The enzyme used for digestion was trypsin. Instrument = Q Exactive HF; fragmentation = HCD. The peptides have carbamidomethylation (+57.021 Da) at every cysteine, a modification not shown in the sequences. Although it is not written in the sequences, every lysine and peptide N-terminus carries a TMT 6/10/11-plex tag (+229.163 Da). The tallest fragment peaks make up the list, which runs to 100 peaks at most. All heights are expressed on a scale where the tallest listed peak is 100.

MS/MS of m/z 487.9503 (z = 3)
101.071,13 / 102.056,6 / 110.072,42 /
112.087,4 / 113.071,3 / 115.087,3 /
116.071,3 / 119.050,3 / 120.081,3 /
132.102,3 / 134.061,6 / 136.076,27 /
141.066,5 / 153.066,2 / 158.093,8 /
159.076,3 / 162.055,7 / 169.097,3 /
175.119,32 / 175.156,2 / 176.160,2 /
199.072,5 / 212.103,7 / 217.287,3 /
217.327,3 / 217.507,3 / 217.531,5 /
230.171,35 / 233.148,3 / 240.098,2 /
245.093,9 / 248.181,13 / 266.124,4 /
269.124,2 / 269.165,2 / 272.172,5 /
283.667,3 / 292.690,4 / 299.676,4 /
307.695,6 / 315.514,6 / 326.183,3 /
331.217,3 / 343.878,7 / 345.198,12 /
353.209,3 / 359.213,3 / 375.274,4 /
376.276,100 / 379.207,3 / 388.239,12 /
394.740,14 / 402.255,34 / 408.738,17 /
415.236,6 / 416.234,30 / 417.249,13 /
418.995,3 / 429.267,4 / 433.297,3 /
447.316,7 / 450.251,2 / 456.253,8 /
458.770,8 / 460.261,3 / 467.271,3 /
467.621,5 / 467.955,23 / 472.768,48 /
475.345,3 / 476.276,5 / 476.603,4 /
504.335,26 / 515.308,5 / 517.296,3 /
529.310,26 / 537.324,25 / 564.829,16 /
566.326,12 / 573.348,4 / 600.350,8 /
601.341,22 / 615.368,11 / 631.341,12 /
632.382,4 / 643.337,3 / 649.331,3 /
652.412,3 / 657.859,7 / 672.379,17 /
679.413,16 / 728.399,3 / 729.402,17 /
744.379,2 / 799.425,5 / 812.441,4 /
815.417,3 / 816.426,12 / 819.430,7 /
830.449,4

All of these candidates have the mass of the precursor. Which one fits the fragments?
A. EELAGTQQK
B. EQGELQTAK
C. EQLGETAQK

Answer: A
Matched b and y ions: 7 for A, 3 for B and 4 for C.

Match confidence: high, 99%
What each peak is: immonium Q at 101.071 | immonium E at 102.056 | whole tag at 230.171 | a1 at 331.217 | b1 at 359.213 | y1 at 376.276 | a2 at 460.261 | y2 at 504.335 | a3 at 573.348 | b3 at 601.341 | y3-NH3 at 615.368 | b4 at 672.379 | b5 at 729.402 | b6-H2O at 812.441 | b6 at 830.449